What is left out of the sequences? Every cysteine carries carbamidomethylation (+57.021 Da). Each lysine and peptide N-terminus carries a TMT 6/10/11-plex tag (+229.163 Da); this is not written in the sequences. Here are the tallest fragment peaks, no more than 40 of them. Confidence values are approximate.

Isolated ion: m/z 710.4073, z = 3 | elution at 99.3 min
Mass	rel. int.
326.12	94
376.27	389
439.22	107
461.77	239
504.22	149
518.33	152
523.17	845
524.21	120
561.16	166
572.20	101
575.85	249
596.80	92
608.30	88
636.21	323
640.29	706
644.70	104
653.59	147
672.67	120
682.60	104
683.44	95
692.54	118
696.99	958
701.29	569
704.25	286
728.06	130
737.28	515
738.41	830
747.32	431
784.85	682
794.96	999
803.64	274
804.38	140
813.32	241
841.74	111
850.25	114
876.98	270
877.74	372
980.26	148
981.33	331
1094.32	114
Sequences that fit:
1) DVPMLHLDEITLFK (99%)
PTMs: only the fixed ones | Monoisotopic mass: 2128.2008 Da | Precursor error: -0.3 ppm | Matched intensity: 67% | Bond coverage: 10 of 13 | Organism: Mus musculus | Measured neutral mass: 2128.200 Da | Order taken from the database: D1-P3, M4-L5
Annotation:
376.27 → y1
461.77 → b6^2
518.33 → b7^2
523.17 → y2
524.21 → y2+i
575.85 → b8^2
636.21 → y3
640.29 → b9^2
672.67 → y9^2
696.99 → b10^2
704.25 → prec-H2O^3
737.28 → y4
738.41 → b11-H2O^2
747.32 → b11^2
794.96 → y11^2
803.64 → b12^2
850.25 → y5
877.74 → b13^2
1094.32 → y7

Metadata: Material from Mus musculus was analysed. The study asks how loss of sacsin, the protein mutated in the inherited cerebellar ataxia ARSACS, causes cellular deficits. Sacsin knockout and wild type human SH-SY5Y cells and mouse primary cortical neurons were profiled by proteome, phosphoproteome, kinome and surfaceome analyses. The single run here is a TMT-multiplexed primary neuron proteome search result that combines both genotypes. Proteins were proteolysed with trypsin. Fragmented using CID. Fragment tolerance: 0.5 m/z.